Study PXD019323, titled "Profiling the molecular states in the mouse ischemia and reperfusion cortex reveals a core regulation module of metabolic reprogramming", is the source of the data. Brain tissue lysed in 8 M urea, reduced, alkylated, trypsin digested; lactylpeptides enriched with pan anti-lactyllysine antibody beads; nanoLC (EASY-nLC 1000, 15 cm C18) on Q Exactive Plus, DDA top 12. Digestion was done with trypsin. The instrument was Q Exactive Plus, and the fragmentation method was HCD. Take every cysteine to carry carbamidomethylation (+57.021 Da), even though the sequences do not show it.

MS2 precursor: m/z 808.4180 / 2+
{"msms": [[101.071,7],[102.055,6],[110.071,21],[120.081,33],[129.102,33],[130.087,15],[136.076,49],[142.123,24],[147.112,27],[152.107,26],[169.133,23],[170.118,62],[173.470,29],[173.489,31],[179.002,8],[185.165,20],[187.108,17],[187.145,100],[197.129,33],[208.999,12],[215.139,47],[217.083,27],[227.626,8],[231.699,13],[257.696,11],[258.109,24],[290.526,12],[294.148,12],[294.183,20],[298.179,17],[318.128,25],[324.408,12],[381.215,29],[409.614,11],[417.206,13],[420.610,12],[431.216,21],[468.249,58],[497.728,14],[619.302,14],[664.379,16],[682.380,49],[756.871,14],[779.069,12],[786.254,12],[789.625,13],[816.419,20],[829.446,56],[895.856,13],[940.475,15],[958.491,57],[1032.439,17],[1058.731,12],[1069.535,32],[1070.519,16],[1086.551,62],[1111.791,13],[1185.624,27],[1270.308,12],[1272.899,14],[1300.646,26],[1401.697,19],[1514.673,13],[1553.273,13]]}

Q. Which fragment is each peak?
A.
* 147.112 = y1 +K
* 294.183 = y2 +F
* 381.215 = y3 +S
* 468.249 = y4 +S
* 682.380 = y5 +K[hydroxyisobutyryl]
* 829.446 = y6 +F
* 958.491 = y7 +E
* 1086.551 = y8 +Q
* 1185.624 = y9 +V
* 1300.646 = y10 +D
* 1401.697 = y11 +T
* 215.139 = b2 +LT
* 431.216 = b4 +TD
* 129.102 = y1-H2O
* 130.087 = y1-NH3
* 940.475 = y7-H2O
* 197.129 = b2-H2O
* 298.179 = b3-H2O
* 187.145 = a2
* 217.083 = internal TD
* 258.109 = internal QE
* 318.128 = internal TTD
* 101.071 = imm Q
* 102.055 = imm E
* 120.081 = imm F

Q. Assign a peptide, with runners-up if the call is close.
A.
#1 LTTDVQEFK[hydroxyisobutyryl]SSFK (probable, 90%)

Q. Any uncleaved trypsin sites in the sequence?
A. None were missed.